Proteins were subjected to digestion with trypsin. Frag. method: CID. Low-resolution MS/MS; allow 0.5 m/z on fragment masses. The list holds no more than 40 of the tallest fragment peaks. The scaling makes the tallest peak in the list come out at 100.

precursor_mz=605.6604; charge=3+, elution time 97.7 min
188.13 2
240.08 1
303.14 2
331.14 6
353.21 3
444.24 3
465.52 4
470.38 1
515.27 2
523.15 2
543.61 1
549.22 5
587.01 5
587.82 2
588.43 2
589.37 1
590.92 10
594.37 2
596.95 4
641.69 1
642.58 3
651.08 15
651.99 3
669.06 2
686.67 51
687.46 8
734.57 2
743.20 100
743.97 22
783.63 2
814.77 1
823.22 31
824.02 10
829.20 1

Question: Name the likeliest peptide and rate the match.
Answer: [+57.0215]-LC[+57.0215]LAQQDIFRPQLR [85%]

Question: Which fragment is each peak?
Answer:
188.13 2 [n/a]
240.08 1 [n/a]
303.14 2 [n/a]
331.14 6 [b2]
353.21 3 [n/a]
444.24 3 [b3]
465.52 4 [y7++]
470.38 1 [n/a]
515.27 2 [n/a]
523.15 2 [n/a]
543.61 1 [n/a]
549.22 5 [y13+++]
587.01 5 [y9++]
587.82 2 [n/a]
588.43 2 [n/a]
589.37 1 [n/a]
590.92 10 [n/a]
594.37 2 [n/a]
596.95 4 [n/a]
641.69 1 [n/a]
642.58 3 [n/a]
651.08 15 [y10++]
651.99 3 [n/a]
669.06 2 [n/a]
686.67 51 [y11++]
687.46 8 [n/a]
734.57 2 [n/a]
743.20 100 [y12++]
743.97 22 [n/a]
783.63 2 [n/a]
814.77 1 [n/a]
823.22 31 [y13++]
824.02 10 [n/a]
829.20 1 [n/a]